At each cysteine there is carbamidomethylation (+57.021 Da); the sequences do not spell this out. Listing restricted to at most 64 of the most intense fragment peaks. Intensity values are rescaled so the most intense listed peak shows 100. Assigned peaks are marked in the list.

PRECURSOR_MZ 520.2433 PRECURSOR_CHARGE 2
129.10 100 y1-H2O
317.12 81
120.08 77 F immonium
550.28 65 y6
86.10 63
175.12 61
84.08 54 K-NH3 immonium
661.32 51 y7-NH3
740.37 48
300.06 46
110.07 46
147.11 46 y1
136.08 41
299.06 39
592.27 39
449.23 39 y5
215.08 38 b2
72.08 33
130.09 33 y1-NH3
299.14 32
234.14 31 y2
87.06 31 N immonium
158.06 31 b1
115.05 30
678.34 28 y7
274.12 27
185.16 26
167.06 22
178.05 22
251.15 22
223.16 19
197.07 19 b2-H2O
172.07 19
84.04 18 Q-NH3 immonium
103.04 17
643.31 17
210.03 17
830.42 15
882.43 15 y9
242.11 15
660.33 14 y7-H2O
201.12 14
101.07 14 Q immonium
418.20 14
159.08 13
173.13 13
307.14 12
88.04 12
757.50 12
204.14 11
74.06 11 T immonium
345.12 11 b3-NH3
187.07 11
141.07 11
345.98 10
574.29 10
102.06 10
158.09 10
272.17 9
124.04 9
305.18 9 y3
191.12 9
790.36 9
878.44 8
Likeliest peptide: (carb)-NGFQTGSASK, 80%

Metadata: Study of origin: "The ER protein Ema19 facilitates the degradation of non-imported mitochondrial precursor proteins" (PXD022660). Species in the dataset: Chlamydomonas reinhardtii and Saccharomyces cerevisiae. Sample conditions: material: cell lysate; medium: full medium with 2% glucose; extract: GFP-Trap co-immunoprecipitation, on-bead tryptic digest. Proteolysis was carried out with trypsin. Measurements were performed with Q Exactive HF as the instrument. The peak lists were processed by MaxQuant, which moves fragments of known charge to their 1+ m/z.